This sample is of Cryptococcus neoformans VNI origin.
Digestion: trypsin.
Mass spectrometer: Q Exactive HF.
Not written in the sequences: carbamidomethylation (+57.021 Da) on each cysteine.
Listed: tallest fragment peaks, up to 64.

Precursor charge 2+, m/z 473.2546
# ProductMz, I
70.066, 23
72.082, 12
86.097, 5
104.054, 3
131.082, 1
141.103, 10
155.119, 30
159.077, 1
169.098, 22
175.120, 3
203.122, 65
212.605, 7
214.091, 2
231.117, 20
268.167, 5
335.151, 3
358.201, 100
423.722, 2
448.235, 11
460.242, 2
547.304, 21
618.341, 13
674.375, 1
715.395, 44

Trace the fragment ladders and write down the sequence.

The neutral mass is 944.495 Da for the 2+ precursor at m/z 473.2546.

With water plus a proton (19.018) as the starting point, the y ladder from the C-terminus reads:
y1 175.120: +156.102 = R
y2 335.151: +160.031 = C(+57.02)
y3 448.235: +113.084 = L/I
y4 547.304: +99.069 = V
y5 618.341: +71.037 = A
y6 715.395: +97.054 = P
Remaining mass between the last y ion and MH+: 230.11 = a gap consistent with E + T, or M + V

From these steps alone: [gap 230.11]PAVLCR. L stands for leucine or isoleucine, which have the same mass.

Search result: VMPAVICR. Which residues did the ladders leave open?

VM weighs 230.109, for the gap of 230.11.
Whole peptide: calculated 944.494 Da, measured 944.495.

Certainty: 99%
Identified fragments: 358.201 is y6 2+, 203.122 is a2, 715.395 is y6, 70.066 is Imm-P, 169.098 is internal-PA, 547.304 is y4, 231.117 is b2, 618.341 is y5, 72.082 is Imm-V, 448.235 is y3, 141.103 is internal-PA-CO, 268.167 is internal-PAV, 86.097 is Imm-L/I, 104.054 is Imm-M, 175.120 is y1, 335.151 is y2, 423.722 is y7 2+